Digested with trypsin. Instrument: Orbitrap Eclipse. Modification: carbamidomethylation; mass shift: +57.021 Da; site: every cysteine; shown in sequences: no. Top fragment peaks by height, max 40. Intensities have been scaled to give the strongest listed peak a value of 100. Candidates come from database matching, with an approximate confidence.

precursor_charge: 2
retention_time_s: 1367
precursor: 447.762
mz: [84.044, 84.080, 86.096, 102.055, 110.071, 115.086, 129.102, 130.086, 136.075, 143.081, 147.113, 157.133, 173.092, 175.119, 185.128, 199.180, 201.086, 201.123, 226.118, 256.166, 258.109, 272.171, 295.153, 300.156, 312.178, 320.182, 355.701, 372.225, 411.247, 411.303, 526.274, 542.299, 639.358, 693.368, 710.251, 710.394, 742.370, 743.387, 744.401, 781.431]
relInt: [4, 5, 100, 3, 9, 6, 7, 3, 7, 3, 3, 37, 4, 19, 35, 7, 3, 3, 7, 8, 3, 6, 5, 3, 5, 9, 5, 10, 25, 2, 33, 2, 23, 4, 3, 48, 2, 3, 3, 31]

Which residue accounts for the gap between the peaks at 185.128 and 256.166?
The match is alanine (A): gap 71.038, residue mass 71.037.

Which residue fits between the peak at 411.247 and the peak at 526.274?
A difference of 115.027 is observed; it matches aspartate (D), residue mass 115.027.

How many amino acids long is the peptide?
Its length is 8 residues.

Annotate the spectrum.
y1 +R (175.119) | y2 +H (312.178) | y3 +V (411.247) | y4 +D (526.274) | y5 +L (639.358) | y5 2+ (320.182) | y6 +A (710.394) | y6 2+ (355.701) | y7 +A (781.431) | b2 +LA (185.128) | b3 +A (256.166) | y2-NH3 (295.153) | y6-NH3 (693.368) | a2 (157.133) | internal AA-CO (115.086) | internal AA (143.081) | internal ALD (300.156) | imm(L/I) (86.096) | imm(H) (110.071)

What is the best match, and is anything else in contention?
LAALDVHR (very high)

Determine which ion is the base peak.
The ion imm(L/I) accounts for m/z 86.096: the immonium ion of leucine or isoleucine.